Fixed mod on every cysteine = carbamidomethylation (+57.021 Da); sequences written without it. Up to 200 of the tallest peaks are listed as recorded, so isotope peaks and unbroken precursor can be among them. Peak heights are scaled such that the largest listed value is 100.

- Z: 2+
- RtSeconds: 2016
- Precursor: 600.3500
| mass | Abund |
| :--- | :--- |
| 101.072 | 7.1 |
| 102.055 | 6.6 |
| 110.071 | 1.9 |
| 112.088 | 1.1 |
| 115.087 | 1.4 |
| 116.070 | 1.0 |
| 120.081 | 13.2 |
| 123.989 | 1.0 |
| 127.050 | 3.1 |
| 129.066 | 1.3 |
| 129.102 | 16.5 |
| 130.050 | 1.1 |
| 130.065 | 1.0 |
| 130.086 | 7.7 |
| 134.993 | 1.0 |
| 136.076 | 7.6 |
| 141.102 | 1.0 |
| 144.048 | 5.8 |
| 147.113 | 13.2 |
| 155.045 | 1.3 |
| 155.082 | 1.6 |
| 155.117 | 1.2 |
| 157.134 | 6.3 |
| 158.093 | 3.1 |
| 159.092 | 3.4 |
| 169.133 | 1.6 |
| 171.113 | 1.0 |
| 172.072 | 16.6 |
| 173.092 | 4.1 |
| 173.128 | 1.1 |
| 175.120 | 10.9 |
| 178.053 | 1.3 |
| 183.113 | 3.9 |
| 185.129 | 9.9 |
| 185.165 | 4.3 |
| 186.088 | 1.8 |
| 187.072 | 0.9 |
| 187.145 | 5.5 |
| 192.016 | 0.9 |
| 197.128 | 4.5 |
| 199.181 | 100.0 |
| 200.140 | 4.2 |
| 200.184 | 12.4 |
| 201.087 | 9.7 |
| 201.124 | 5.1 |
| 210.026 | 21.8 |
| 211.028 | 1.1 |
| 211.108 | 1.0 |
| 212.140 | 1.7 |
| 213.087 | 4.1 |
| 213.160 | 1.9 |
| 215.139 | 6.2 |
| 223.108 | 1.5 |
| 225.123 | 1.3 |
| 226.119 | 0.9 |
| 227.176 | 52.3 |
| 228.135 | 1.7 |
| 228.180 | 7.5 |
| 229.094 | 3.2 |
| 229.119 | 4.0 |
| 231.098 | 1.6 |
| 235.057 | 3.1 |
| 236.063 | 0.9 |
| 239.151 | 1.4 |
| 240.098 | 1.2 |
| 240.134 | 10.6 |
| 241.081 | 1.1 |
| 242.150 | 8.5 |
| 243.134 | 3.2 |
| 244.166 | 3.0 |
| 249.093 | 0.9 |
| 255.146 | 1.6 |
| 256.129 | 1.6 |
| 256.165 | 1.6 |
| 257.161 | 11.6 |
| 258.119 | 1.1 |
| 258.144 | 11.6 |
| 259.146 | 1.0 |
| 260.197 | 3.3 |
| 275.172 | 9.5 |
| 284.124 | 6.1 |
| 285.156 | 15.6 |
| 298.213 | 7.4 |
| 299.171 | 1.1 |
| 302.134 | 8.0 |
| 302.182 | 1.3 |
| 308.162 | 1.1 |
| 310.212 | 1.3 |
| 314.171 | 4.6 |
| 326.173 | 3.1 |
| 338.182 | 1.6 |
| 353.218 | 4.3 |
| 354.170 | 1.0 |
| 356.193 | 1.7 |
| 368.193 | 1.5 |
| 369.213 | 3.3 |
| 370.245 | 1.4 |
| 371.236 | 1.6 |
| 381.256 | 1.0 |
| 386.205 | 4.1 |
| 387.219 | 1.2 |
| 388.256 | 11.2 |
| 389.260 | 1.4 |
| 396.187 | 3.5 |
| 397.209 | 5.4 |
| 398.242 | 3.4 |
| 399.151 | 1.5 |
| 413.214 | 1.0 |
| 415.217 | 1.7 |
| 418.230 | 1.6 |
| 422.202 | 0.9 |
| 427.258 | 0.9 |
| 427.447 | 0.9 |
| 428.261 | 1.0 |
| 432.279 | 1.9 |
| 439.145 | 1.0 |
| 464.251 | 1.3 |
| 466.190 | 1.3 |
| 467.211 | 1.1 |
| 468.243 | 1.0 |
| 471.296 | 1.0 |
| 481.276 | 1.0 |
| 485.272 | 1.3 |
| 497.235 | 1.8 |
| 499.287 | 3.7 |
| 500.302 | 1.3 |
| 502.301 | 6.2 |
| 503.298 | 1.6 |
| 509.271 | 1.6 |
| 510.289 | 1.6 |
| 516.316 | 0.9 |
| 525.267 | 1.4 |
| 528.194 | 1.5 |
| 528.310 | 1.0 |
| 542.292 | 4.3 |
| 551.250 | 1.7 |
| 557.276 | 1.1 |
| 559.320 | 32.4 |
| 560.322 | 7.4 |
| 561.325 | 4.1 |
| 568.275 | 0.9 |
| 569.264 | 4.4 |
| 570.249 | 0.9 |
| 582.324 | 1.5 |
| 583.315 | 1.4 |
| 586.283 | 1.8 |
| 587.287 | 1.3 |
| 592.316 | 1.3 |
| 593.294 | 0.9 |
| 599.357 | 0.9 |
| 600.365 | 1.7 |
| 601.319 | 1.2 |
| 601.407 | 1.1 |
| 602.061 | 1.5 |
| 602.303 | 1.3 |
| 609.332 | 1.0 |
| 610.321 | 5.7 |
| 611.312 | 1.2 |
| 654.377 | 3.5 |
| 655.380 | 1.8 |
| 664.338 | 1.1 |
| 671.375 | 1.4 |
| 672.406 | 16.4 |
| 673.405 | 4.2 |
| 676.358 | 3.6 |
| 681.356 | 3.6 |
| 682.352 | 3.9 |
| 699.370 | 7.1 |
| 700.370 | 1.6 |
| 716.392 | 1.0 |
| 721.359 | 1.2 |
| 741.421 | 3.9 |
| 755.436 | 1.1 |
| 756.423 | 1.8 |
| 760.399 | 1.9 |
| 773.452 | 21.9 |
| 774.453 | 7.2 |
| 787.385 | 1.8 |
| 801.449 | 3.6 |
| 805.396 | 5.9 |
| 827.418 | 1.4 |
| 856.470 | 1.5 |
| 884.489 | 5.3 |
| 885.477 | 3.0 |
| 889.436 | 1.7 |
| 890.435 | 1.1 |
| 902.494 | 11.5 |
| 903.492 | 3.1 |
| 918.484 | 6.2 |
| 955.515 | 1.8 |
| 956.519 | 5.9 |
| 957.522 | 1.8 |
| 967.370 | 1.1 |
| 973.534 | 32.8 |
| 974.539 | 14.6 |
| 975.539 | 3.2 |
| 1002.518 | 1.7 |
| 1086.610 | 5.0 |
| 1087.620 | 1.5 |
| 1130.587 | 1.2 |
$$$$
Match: ILAETLGNLQK
ID confidence: fairly confident
Competing matches: none close
Modified residues: none | Chemical formula: C53H94N14O17 | Precursor error: -5.6 ppm | Explained intensity: 65% | Backbone bonds with an ion: 10 of 10 | Neutral mass: 1198.685 Da | Order not shown by the fragments: none
Peaks accounted for: 101.072 = immonium Q, 102.055 = immonium E, 129.102 = y_1-H2O, 130.086 = y_1-NH3, 147.113 = y_1, 157.134 = LA-CO internal, 171.113 = LG internal, 172.072 = GN internal, 173.092 = AE-CO internal, 185.129 = LA internal, 187.145 = TL-CO internal, 197.128 = TL-H2O internal, 199.181 = a_2, 200.140 = NL-CO internal, 200.184 = a_2 M+1, 201.087 = AE internal, 213.087 = ET-H2O internal, 215.139 = TL internal, 227.176 = b_2, 228.135 = NL internal, 228.180 = b_2 M+1, 231.098 = ET internal, 242.150 = LQ internal, 257.161 = y_2-H2O, 258.144 = y_2-NH3, 259.146 = y_2-NH3 M+1, 275.172 = y_2, 284.124 = AET-H2O internal, 285.156 = LGN internal, 298.213 = b_3, 302.134 = AET internal, 314.171 = LAE internal, 356.193 = NLQ internal, 370.245 = y_3-H2O, 386.205 = TLGN internal, 388.256 = y_3, 389.260 = y_3 M+1, 398.242 = LGNL internal, 413.214 = GNLQ internal, 415.217 = LAET internal, 427.258 = b_4, 485.272 = y_4-NH3, 502.301 = y_4, 510.289 = b_5-H2O, 542.292 = y_5-NH3, 559.320 = y_5, 560.322 = y_5 M+1, 561.325 = y_5 M+2, 672.406 = y_6, 673.405 = y_6 M+1, 755.436 = y_7-H2O, 756.423 = y_7-NH3, 773.452 = y_7, 774.453 = y_7 M+1, 884.489 = y_8-H2O, 902.494 = y_8, 903.492 = y_8 M+1, 955.515 = y_9-H2O, 973.534 = y_9, 974.539 = y_9 M+1, 975.539 = y_9 M+2, 1086.610 = y_10, 1087.620 = y_10 M+1

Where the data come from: The sample derives from Homo sapiens. Recorded for this sample: material: ejaculated spermatozoa. Protease for the digest: trypsin. Peptide fragmentation: HCD.